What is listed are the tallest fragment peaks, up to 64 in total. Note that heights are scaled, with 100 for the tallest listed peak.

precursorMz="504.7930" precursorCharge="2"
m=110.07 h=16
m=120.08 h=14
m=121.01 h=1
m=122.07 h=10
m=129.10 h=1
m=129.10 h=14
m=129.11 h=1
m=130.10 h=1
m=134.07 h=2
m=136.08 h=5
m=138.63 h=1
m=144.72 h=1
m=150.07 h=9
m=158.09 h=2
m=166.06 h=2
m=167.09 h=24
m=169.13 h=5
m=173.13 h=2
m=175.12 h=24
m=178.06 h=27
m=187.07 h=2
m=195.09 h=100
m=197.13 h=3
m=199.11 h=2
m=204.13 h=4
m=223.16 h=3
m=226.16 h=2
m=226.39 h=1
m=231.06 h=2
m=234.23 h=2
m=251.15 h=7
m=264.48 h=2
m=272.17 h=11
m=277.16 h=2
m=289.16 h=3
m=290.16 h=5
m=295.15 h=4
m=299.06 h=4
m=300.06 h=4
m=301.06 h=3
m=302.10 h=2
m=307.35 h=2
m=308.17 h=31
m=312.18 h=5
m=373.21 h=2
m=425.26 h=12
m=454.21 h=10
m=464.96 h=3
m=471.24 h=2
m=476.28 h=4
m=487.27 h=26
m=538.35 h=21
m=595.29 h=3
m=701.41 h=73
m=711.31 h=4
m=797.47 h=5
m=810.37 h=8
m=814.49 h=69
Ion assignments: b2 (195.09), y5 (701.41), y6 (814.49), b3 (308.17), y1 (175.12), a2 (167.09), y4 (538.35), imm(H) (110.07), y3 (425.26), internal-HL (251.15), imm(Y) (136.08), y2 (312.18), b3-H2O (290.16), y6-NH3 (797.47), y2-NH3 (295.15), y7²⁺ (476.28), internal-HL-CO (223.16), b4 (471.24), y1-NH3 (158.09), internal-LY (277.16)
Top hit: GHLYLLHR
P(correct): 0.99
Next best: -
Formula: C47H73N15O10
Share of listed intensity explained: 68%
Cleavages seen: 7 of 7
Neutral mass: 1007.571 Da
Order not shown by the fragments: none

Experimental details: The material is from Homo sapiens. Frag. method: HCD.